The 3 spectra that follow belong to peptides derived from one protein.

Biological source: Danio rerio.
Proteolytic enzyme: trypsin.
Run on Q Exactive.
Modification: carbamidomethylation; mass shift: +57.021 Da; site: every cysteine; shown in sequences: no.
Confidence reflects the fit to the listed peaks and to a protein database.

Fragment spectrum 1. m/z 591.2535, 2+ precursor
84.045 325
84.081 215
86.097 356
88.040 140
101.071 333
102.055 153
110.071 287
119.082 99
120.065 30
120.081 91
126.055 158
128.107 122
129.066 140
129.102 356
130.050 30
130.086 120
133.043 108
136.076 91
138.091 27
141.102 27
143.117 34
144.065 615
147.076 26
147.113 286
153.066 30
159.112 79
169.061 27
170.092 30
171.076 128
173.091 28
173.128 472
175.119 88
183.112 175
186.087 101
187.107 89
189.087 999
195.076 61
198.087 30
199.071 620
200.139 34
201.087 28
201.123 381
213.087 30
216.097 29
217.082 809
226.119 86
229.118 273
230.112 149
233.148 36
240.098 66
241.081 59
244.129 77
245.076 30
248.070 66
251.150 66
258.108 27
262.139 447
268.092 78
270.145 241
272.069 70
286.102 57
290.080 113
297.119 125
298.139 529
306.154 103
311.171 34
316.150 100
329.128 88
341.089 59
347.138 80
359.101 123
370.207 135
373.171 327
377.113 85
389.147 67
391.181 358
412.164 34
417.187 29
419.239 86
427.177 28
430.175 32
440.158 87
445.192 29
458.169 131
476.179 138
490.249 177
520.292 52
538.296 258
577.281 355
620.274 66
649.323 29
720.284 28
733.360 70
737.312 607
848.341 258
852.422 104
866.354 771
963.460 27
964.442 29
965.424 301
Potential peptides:
1) DTVECSVEDK (confidence 99%)
Peak annotations: E-H2O immonium 84.045 | K-NH3 immonium 84.081 | a1 88.040 | E immonium 102.055 | y1-H2O 129.102 | y1-NH3 130.086 | C(cam) immonium 133.043 | y1 147.113 | int. SV-CO 159.112 | int. TV-CO 173.128 | int. TV-H2O 183.112 | int. SV 187.107 | a2 189.087 | b2-H2O 199.071 | int. TV 201.123 | b2 217.082 | int. VE 229.118 | y2-H2O 244.129 | int. ED 245.076 | int. CS 248.070 | y2 262.139 | int. EC-H2O 272.069 | int. EC 290.080 | b3-H2O 298.139 | b3 316.150 | int. CSV-H2O 329.128 | int. CSV 347.138 | int. ECS-H2O 359.101 | y3-H2O 373.171 | int. ECS 377.113 | int. VEC 389.147 | y3 391.181 | b4-H2O 427.177 | b4 445.192 | int. VECS 476.179 | y4 490.249 | y5 577.281 | y6-NH3 720.284 | y6 737.312 | y7-H2O 848.341 | y7 866.354 | y8 965.424

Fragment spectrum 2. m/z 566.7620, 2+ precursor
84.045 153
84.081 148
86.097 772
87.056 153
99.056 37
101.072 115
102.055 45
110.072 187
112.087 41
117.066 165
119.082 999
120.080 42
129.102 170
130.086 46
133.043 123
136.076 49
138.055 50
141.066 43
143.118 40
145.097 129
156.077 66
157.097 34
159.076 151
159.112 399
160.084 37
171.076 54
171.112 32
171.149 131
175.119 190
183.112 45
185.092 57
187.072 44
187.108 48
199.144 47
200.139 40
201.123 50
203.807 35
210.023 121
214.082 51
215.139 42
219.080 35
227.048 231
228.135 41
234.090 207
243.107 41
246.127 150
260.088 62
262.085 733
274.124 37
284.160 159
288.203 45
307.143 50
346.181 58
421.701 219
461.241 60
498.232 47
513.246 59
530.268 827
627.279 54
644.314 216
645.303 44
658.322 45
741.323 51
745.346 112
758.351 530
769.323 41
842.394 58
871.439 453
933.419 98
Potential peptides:
1) TCINNPSGNR (confidence 99%)
Peak annotations: L/I immonium 86.097 | N immonium 87.056 | R-NH3 immonium 112.087 | C(cam) immonium 133.043 | int. PS-CO 157.097 | y1 175.119 | int. PS 185.092 | int. IN-CO 200.139 | int. IN 228.135 | a2 234.090 | int. CI-CO 246.127 | b2 262.085 | int. CI 274.124 | y3 346.181 | y5-NH3 513.246 | y5 530.268 | y6-NH3 627.279 | y6 644.314 | y7-NH3 741.323 | y7 758.351 | b7-H2O 769.323 | y8 871.439

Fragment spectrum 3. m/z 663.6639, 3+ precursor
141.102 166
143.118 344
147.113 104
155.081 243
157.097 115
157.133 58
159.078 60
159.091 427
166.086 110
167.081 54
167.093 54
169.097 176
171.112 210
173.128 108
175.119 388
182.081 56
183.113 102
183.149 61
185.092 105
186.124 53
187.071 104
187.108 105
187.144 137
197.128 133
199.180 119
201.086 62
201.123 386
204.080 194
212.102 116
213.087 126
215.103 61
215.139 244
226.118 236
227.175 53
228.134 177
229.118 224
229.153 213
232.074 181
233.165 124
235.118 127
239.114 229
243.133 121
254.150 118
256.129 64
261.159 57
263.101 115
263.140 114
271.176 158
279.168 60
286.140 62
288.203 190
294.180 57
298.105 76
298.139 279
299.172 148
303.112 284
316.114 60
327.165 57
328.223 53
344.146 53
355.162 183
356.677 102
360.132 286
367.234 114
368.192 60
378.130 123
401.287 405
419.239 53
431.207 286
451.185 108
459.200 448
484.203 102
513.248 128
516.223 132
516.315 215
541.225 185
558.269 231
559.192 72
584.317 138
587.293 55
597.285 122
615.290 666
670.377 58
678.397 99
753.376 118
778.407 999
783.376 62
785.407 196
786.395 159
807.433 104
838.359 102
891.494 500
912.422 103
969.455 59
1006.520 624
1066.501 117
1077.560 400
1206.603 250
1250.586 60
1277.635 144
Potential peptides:
1) CAAGVVGPAEADIDFDIIR (confidence 99%)
Peak annotations: int. PA-CO 141.102 | int. GP 155.081 | int. GV 157.097 | int. AD-CO 159.078 | int. PA 169.097 | y1 175.119 | int. AD 187.071 | int. II-CO 199.180 | int. AE 201.086 | int. DI-CO 201.123 | a2 204.080 | int. GPA 226.118 | int. II 227.175 | int. AGV 228.134 | int. DI 229.118 | b2 232.074 | int. VGP 254.150 | int. DF 263.101 | y2-NH3 271.176 | y2 288.203 | int. EAD-H2O 298.105 | int. PAE 298.139 | int. AAGV 299.172 | b3 303.112 | int. EAD 316.114 | int. DID 344.146 | int. GPAE 355.162 | b4 360.132 | int. DFD 378.130 | y3 401.287 | a5 431.207 | b5 459.200 | int. PAEAD 484.203 | y4 516.315 | b6 558.269 | a7 587.293 | b7-H2O 597.285 | b7 615.290 | y6 778.407 | b9 783.376 | y7 891.494 | b10 912.422 | y8 1006.520 | y9 1077.560 | y10 1206.603 | y11 1277.635

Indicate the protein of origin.
Filamin-A isoform X1 (flna, A0A8M3AYA1).